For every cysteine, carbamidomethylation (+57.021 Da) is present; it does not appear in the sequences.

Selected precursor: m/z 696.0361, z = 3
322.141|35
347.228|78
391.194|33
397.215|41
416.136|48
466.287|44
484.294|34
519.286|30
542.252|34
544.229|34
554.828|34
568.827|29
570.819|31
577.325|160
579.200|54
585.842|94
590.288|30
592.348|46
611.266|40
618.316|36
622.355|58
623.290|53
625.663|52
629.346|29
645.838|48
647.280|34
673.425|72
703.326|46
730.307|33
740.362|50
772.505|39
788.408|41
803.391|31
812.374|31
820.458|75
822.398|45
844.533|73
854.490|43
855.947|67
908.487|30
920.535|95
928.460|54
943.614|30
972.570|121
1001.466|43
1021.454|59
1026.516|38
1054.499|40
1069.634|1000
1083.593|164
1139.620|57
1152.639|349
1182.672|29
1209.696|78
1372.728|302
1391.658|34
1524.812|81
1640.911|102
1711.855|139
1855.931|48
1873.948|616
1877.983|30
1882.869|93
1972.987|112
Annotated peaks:
y4	484.294
y8	920.535
y9 +Y	1083.593
y10 +V	1182.672
y13 +NDI	1524.812
y15^2 +AD	855.947
y16 +Y	1873.948
y17 +V	1972.987
y16-H2O	1855.931
y16-H2O^2	928.460
Plausible peptides:
  LVYADNDIVYVSIHSLHK (90%)
Modified residues: none | Chemical formula: C96H148N24O28 | Calculated mass: 2085.0895 Da | Bonds covered: 8 of 17 | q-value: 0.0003 | Taxon: Flavobacterium johnsoniae
Probably co-isolated: YGTPEAVNVLLSK [z=2] - b3 322.141, y3 347.228, y6 673.425, y9 972.570, y10 1069.634

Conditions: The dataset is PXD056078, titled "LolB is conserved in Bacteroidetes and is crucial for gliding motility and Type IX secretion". This sample is of Flavobacterium johnsoniae origin. The proteins were cleaved with trypsin. Spectra from timsTOF Pro.